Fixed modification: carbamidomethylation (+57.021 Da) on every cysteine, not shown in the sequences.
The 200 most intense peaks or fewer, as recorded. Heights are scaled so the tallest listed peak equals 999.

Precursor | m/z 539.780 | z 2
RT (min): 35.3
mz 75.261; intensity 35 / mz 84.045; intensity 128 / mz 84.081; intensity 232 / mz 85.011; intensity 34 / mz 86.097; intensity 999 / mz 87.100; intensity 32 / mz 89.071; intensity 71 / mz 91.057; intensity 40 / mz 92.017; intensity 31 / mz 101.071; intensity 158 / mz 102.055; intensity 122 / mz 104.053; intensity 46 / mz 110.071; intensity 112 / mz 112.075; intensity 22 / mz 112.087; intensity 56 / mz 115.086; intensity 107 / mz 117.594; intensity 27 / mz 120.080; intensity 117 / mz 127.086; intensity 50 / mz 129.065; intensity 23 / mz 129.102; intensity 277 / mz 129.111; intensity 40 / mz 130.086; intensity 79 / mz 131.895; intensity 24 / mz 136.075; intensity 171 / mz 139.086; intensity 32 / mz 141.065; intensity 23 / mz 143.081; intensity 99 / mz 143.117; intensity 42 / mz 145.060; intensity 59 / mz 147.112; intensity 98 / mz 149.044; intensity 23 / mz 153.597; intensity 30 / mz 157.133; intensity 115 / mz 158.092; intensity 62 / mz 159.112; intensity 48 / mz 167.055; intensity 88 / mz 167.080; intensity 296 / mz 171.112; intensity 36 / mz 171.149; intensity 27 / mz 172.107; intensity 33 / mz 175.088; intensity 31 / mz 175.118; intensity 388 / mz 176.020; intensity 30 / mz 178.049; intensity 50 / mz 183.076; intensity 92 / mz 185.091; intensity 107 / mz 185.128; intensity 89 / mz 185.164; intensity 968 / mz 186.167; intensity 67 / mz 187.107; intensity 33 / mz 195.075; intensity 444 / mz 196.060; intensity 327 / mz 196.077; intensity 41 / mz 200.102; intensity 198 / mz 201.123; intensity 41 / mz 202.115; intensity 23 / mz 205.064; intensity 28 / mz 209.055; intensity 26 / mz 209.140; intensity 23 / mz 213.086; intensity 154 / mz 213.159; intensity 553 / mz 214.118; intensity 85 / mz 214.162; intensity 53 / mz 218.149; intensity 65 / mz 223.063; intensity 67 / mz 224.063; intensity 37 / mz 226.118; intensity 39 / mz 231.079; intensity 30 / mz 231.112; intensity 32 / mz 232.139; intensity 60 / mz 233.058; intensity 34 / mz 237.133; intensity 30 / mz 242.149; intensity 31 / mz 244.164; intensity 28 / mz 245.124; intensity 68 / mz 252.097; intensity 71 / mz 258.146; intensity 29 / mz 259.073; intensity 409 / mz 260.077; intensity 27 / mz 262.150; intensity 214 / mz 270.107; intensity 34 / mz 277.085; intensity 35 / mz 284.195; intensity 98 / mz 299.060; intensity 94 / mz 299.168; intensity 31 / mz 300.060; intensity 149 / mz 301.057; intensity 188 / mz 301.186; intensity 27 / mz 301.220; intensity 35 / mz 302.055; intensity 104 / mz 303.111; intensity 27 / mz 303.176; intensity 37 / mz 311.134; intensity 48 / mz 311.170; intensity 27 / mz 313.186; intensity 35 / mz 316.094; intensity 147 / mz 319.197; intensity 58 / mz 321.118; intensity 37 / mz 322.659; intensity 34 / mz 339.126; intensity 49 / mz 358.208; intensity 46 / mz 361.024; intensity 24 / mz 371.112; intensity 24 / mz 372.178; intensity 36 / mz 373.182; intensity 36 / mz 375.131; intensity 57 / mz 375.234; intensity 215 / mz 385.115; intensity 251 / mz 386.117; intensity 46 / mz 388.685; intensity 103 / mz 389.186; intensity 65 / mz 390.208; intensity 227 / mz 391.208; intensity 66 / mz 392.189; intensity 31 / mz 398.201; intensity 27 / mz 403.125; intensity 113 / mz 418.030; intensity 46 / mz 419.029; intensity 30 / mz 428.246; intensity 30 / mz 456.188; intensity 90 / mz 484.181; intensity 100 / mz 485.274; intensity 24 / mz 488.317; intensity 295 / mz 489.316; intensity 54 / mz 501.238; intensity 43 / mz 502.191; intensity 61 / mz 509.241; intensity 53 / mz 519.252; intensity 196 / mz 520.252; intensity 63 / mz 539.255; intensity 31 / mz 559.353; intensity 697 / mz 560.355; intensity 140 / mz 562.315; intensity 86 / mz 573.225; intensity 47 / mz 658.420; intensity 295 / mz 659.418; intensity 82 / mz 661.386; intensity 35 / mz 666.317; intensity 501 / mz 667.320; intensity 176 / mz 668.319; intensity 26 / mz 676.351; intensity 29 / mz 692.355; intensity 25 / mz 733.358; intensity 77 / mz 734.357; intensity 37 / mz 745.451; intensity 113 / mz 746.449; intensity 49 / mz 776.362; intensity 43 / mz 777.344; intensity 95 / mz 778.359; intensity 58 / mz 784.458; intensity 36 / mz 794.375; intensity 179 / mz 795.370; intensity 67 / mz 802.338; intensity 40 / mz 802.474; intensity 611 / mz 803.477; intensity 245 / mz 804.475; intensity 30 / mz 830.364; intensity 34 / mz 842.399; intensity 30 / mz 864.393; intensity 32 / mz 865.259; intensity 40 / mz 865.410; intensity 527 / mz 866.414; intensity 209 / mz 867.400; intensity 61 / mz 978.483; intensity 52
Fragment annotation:
175.118 y1 +R
262.150 y2 +S
375.234 y3 +L
488.317 y4 +L
559.353 y5 +A
658.420 y6 +V
745.451 y7 +S
802.474 y8 +G
277.085 b2 +EM(ox)
158.092 y1-NH3
245.124 y2-NH3
358.208 y3-NH3
784.458 y8-H2O
213.086 b2-CH4SO
259.073 b2-H2O
270.107 b3-CH4SO
316.094 b3-H2O
403.125 b4-H2O
502.191 b5-H2O
102.055 a1
258.146 SVA internal
84.045 Imm-E-H2O
86.097 Imm-L/I
104.053 Imm-M
112.087 Imm-R-NH3
87.100 Imm-L/I iso1
260.077 b2-H2O iso1
489.316 y4 iso1
560.355 y5 iso1
659.418 y6 iso1
746.449 y7 iso1
803.477 y8 iso1
804.475 y8 iso2
Plausible peptides:
1) EM(ox)GSVALLSR (99%)
Formula: C44H79N13O16S
Theoretical neutral mass: 1077.5488 Da
Cleavages seen: 8 of 9
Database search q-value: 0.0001
Neutral mass: 1077.545 Da
Order taken from the database: E1-M2
Looks chimeric with: VLAQFESAGR/2 at m/z 539.28, with b2 213.159, y2 232.139, b3 284.195, y3 303.176, y4 390.208, y5 519.252, y6 666.317, y7 794.375, y8 865.410

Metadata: Sampled organism(s): Nitrospira moscoviensis. Sample details: run type: fraction series; strain: M-1; genome: NZ_CP011801.1; material: cells; medium: NOB mineral salts medium with nitrite; setting: membrane bioreactor, steady state; extract: soluble protein fraction, high pH reversed-phase fractionated; fraction: high pH fraction 4. Digestion: trypsin. The instrument in this experiment was Q Exactive.